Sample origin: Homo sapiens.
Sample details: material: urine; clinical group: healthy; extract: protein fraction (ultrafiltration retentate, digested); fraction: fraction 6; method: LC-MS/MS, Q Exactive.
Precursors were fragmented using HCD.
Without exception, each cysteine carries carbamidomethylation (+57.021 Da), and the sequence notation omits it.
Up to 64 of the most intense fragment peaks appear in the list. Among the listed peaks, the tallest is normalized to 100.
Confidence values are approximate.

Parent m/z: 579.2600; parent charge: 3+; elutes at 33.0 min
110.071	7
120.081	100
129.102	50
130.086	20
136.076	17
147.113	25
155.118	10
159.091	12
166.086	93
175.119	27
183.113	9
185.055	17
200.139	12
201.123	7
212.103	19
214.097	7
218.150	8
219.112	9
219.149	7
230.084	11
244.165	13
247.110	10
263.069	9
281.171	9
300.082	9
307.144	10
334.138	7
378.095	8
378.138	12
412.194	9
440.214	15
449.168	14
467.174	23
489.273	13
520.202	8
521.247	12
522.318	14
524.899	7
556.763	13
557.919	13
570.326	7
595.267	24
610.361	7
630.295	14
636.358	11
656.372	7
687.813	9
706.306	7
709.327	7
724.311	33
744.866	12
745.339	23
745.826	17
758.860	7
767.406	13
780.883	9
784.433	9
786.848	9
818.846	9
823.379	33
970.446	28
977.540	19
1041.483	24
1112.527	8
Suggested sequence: VM[Oxidation]DDFAAFVEKCCK
Posterior probability: 0.90
Other contenders: -
PTMs: oxidation on M2
Elemental formula: C74H114N18O24S3
Calculated monoisotopic mass: 1734.7416 Da
Mass error: +9.6 ppm
Bonds covered: 13 of 13
Protein match: Albumin (ALB, P02768)
Protein positions: 571-584
Taxon: Homo sapiens
Neutral mass: 1734.758 Da
Residues whose order the peaks leave open: none
Fragment assignments:
y1: 147.11
y2: 307.14
y3: 467.17
y4: 595.27
y5: 724.31
y6: 823.38
y6^2+: 412.19
y7: 970.45
y8: 1041.48
y8^2+: 521.25
y9: 1112.53
y9^2+: 556.76
y10^2+: 630.30
y11^2+: 687.81
y13^2+: 818.85
b2: 247.11
y1-H2O: 129.10
y1-NH3: 130.09
y5-H2O: 706.31
y13-CH4SO^2+: 786.85
b2-CH4SO: 183.11
a2: 219.11
a3: 334.14
parent-CH4SO^3+: 557.92
internal M[Oxidation]D: 263.07
internal M[Oxidation]DD: 378.10
internal DDFA: 449.17
immonium F: 120.08